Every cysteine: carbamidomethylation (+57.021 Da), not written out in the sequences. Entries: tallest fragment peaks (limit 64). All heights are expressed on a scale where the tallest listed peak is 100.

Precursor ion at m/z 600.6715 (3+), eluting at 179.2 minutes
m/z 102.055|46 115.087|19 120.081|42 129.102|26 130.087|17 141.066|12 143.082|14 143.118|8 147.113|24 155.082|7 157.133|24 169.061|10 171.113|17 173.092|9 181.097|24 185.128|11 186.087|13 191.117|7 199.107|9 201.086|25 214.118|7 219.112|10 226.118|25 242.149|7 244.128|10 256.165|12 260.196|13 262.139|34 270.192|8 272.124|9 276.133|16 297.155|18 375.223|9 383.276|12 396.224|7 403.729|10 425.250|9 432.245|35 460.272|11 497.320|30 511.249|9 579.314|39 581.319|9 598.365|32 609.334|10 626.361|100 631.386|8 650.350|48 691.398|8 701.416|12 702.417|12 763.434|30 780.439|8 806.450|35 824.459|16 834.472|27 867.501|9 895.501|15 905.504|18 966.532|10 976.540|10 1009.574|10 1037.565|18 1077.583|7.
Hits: {"RIINEPTAAALAFGLDK": "confident"}
Modifications: none
Formula: C81H134N22O24
Theoretical neutral mass: 1798.9941 Da
Explained intensity: 81%
Bond coverage: 15 of 16
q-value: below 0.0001
Protein's organism: Bordetella bronchiseptica
Neutral mass: 1798.993 Da
Order not fixed by the main ion series: R1-I2
Explained peaks: imm(E) (102.055), internal-AA-CO (115.087), imm(F) (120.081), y1-H2O+ (129.102), y1-NH3+ (130.087), internal-AA (143.082), internal-GL-CO (143.118), y1+ (147.113), internal-TA-H2O (155.082), internal-AL-CO (157.133), internal-GL (171.113), internal-TA (173.092), internal-PT-H2O (181.097), internal-AL (185.128), internal-AF-CO (191.117), internal-PT (199.107), internal-AAA (214.118), internal-AF (219.112), y2-H2O+ (244.128), internal-AAL (256.165), y2+ (262.139), b2+ (270.192), internal-AFG (276.133), y3+ (375.223), b3+ (383.276), b7-H2O++ (403.729), y4+ (432.245), b4+ (497.320), y5+ (579.314), a5+ (598.365), b5-NH3+ (609.334), b5+ (626.361), y6+ (650.350), y7+ (763.434), b7-H2O+ (806.450), b7+ (824.459), y8+ (834.472), a8+ (867.501), b8+ (895.501), y9+ (905.504), b9+ (966.532), y10+ (976.540), a10+ (1009.574), b10+ (1037.565), y11+ (1077.583)

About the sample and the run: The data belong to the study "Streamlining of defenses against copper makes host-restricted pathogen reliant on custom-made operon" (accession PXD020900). Species of origin: Bordetella bronchiseptica. Recorded for this sample: material: cells; medium: Stainer-Scholte medium. Digestion was done with trypsin. Mass spectrometer: Q Exactive.